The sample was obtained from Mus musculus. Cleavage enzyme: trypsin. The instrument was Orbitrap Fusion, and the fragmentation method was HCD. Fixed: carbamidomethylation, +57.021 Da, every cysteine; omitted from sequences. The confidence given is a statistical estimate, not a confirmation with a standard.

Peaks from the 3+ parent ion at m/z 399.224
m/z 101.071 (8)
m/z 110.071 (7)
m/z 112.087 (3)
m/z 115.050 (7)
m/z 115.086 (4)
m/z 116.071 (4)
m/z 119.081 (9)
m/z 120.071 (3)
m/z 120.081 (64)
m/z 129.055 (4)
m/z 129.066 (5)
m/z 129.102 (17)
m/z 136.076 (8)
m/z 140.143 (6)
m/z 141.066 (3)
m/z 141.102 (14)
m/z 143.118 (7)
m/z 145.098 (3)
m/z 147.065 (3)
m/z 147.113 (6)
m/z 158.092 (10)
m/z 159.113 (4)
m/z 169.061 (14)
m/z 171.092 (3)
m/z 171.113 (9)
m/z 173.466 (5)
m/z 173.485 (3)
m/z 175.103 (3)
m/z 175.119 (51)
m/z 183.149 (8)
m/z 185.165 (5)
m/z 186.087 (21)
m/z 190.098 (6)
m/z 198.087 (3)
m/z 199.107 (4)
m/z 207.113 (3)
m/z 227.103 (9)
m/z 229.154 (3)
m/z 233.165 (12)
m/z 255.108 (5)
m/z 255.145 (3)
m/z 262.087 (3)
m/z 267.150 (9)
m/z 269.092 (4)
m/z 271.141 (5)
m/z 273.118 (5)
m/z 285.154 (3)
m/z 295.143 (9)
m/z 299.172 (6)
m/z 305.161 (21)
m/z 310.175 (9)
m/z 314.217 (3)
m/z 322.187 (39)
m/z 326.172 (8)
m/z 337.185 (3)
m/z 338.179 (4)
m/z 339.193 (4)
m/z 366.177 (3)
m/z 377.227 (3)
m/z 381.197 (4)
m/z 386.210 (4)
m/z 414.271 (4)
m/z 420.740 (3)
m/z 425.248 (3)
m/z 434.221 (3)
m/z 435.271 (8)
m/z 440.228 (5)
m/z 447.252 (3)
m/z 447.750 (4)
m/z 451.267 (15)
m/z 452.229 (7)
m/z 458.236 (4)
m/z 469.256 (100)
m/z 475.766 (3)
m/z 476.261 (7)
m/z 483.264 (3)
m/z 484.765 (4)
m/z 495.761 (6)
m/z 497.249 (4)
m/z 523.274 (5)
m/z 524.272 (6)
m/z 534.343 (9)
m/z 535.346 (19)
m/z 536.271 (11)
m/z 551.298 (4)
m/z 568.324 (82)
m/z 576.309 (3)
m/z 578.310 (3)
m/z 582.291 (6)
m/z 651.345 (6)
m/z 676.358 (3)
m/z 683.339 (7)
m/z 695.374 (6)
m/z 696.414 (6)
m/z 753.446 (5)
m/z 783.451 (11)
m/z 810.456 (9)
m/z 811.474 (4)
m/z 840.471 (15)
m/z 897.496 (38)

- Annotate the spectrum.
  - 175.119: y1
- 322.187: y2
- 469.256: y3
- 568.324: y4
- 810.456: y5
- 897.496: y6
- 171.113: b2
- 299.172: b3
- 158.092: y1-NH3
- 305.161: y2-NH3
- 452.229: y3-NH3
- 551.298: y4-NH3
- 143.118: a2
- 186.087: internal GQ
- 255.108: internal GQS-H2O
- 267.150: internal FF-CO
- 273.118: internal GQS
- 295.143: internal FF
- 440.228: internal QSK[GG]-H2O
- 458.236: internal QSK[GG]
- 101.071: imm. Q
- 112.087: imm. R-NH3
- 120.081: imm. F

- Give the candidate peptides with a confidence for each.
  IGQSK[GG]VFFR, 99%

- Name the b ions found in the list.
  b2 and b3.